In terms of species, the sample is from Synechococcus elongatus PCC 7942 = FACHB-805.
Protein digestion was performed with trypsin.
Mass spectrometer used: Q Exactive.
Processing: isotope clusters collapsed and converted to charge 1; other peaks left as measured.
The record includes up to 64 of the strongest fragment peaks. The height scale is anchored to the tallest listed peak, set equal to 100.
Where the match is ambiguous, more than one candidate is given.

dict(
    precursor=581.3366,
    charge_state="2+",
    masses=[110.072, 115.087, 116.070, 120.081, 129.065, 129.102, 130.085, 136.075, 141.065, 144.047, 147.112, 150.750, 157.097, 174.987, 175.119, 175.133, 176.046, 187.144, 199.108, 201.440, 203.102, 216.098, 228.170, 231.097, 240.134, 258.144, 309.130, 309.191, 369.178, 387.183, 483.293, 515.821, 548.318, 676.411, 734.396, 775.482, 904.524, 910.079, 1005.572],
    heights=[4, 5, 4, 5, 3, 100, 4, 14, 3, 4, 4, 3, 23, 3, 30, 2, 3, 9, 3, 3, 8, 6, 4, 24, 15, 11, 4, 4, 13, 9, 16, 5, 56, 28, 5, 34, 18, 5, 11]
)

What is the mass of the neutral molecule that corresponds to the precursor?
From (m/z − 1.00728) × 2 we get 1160.659 Da.

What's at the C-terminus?
Arginine (R)

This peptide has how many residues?
Its length is 10 residues.

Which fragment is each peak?
175.119 y1; 548.318 y4; 676.411 y5; 775.482 y6; 904.524 y7; 1005.572 y8; 157.097 b2; 258.144 b3; 387.183 b4; 240.134 b3-18; 369.178 b4-18; 129.102 a2; 203.102 int(TE-28); 228.170 int(VK); 231.097 int(TE); 136.075 Imm-Y

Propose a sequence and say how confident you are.
1. GVTEVKPYLR (confidence 99%)